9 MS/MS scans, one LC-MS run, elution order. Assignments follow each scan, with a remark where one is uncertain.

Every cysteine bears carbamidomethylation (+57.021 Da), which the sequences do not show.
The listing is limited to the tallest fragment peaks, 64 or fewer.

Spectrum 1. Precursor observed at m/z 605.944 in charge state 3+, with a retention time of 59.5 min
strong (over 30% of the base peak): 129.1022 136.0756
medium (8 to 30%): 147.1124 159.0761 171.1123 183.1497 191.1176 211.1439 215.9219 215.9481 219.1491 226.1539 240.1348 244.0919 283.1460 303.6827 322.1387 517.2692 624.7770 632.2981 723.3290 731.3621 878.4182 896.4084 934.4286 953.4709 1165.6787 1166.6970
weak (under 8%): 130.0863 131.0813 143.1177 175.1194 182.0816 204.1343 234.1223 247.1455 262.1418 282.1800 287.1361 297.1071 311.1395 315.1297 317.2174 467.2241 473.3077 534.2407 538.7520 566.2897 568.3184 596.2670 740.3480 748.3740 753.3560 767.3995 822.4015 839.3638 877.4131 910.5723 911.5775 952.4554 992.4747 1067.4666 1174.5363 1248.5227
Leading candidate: unassigned

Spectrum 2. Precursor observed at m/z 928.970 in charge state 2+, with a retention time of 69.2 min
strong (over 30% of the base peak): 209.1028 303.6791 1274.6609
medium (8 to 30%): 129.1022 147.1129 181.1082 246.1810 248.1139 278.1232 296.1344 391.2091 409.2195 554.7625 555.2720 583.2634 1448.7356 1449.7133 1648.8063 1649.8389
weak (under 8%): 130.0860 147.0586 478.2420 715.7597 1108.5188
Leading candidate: unknown

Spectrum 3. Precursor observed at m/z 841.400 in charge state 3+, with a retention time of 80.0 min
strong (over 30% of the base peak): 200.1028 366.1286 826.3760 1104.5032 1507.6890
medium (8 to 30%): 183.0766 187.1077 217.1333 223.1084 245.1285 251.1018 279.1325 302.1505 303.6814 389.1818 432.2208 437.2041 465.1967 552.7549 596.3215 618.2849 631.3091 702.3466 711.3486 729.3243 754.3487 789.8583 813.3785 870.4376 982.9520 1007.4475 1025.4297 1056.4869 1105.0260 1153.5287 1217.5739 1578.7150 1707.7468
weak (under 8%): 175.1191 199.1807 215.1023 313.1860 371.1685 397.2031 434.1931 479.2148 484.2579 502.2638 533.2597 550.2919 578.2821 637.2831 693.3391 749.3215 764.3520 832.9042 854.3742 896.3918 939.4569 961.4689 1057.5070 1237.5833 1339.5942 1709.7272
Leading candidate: not identified
Seems to contain ions of: AQIPFGSIEAPAGEKEFMADQER, 3+, precursor 841.07. Ions: y1 175.1191, b2 200.1028, b3 313.1860, y3 432.2208, y5 618.2849, y6 749.3215, y7 896.3918, y8 1025.4297, y9 1153.5287, y11 1339.5942, y13 1507.6890, y14 1578.7150

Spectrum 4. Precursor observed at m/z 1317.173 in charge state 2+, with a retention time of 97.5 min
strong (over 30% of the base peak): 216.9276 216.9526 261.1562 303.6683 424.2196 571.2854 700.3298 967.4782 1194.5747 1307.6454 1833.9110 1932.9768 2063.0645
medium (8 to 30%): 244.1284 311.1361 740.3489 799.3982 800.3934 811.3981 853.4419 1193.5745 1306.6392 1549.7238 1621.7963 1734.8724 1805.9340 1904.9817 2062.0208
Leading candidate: no peptide assigned

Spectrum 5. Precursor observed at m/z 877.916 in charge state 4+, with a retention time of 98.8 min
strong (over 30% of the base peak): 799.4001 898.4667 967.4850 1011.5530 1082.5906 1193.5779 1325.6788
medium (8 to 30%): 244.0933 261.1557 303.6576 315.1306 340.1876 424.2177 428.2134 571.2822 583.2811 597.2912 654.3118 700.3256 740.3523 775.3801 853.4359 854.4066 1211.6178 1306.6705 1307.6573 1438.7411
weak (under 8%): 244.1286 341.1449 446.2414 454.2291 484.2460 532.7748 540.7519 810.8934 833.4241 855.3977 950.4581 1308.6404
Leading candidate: none found
Seems to contain ions of: LPERDEINPEINEALVVEFYNK, 3+, precursor 877.78. Ions: y2 261.1557, b3 340.1876, y3 424.2177, y5 700.3256, b6 740.3523, y6 799.4001, b7 853.4359, y7 898.4667, b8 967.4850, y8 1011.5530, y9 1082.5906, b10 1193.5779, b11 1306.6705, y11 1325.6788

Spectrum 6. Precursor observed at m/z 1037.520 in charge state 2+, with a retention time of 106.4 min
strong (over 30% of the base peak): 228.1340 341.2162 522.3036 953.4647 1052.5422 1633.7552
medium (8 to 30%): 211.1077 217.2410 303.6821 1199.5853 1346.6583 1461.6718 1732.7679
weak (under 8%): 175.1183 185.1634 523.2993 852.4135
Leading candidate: no reliable match

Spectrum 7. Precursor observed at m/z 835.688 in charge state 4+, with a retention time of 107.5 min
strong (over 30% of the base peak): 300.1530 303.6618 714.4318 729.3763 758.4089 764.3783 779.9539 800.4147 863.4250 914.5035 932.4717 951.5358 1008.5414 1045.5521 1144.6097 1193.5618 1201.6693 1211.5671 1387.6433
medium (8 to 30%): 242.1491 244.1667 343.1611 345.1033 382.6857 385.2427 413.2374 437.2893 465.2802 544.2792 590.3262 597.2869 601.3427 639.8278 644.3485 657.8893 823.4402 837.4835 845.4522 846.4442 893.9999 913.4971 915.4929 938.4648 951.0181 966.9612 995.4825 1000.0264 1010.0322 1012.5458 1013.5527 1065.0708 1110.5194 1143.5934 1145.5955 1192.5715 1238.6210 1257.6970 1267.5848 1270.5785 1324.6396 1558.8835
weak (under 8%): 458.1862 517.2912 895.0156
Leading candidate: unidentified

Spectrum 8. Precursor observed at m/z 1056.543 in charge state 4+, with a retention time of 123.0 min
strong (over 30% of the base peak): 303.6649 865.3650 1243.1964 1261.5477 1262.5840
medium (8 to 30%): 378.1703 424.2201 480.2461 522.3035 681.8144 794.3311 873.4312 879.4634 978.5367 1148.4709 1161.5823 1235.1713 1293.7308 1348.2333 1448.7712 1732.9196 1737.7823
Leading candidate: no confident match
Seems to contain ions of: SHPDEVEAPEGITFEVPTATAIVVNGINKEVVGQTAAYIR, 4+, precursor 1056.30. Ions: y4 522.3035, b7 794.3311, b8 865.3650, y8 879.4634, y9 978.5367

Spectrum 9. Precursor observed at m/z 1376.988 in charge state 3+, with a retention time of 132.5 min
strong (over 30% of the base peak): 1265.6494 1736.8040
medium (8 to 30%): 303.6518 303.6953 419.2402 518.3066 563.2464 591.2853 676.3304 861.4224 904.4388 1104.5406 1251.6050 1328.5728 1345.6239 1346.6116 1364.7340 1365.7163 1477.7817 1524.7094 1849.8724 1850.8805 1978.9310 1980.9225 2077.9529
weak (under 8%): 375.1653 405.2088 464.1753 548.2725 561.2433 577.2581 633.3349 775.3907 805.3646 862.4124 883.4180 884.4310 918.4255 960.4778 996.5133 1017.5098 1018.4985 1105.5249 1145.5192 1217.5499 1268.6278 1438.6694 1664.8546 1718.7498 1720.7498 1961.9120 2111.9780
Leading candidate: no reliable match

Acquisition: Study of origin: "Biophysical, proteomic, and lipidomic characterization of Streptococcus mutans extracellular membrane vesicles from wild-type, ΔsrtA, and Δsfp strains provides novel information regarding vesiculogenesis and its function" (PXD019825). Taxon: Streptococcus mutans serotype C. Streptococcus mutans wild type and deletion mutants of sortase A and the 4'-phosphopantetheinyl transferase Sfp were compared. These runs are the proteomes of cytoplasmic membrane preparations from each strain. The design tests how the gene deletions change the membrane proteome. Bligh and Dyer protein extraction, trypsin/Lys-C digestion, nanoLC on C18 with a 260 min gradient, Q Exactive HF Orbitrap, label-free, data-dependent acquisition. Conditions of this sample: material: cytoplasmic membrane; medium: Terleckyj defined medium; genotype: wild type. Proteolysis was carried out with trypsin. Note that the instrument was Q Exactive HF.